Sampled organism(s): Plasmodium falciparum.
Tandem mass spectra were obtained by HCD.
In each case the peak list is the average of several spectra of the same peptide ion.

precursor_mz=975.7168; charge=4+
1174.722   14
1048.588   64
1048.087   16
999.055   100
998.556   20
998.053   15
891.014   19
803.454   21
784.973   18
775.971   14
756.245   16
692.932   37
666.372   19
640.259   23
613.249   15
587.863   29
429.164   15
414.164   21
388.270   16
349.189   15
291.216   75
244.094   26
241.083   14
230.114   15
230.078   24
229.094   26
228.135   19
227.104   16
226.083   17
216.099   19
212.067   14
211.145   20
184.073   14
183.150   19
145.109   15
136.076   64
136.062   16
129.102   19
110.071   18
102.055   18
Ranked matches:
1) [iTRAQ4plex]-K[iTRAQ4plex]SPSDVK[iTRAQ4plex]PLPSPDTDVPLS[Phospho]SVEIENPETS[Phospho]DQ	30%
2) [iTRAQ4plex]-K[iTRAQ4plex]SPSDVK[iTRAQ4plex]PLPSPDTDVPLSS[Phospho]VEIENPETS[Phospho]DQ	30%
3) [iTRAQ4plex]-K[iTRAQ4plex]SPSDVK[iTRAQ4plex]PLPSPDTDVPLS[Phospho]SVEIENPET[Phospho]SDQ	10%
4) [iTRAQ4plex]-K[iTRAQ4plex]SPSDVK[iTRAQ4plex]PLPSPDTDVPLSS[Phospho]VEIENPET[Phospho]SDQ	10%
These differ only in where the modification sits.
Labelled peaks (first sequence):
y6	756.245
b5	803.454
b7	1174.722
b7++	587.863
b9++	692.932
b11++	784.973
b13++	891.014
b15++	999.055
b15+++	666.372
b16++	1048.588
y2-H2O	244.094
b11-H2O++	775.971
int. PDTD	429.164
int. PSPDTD	613.249
immonium E	102.055
whole tag	145.109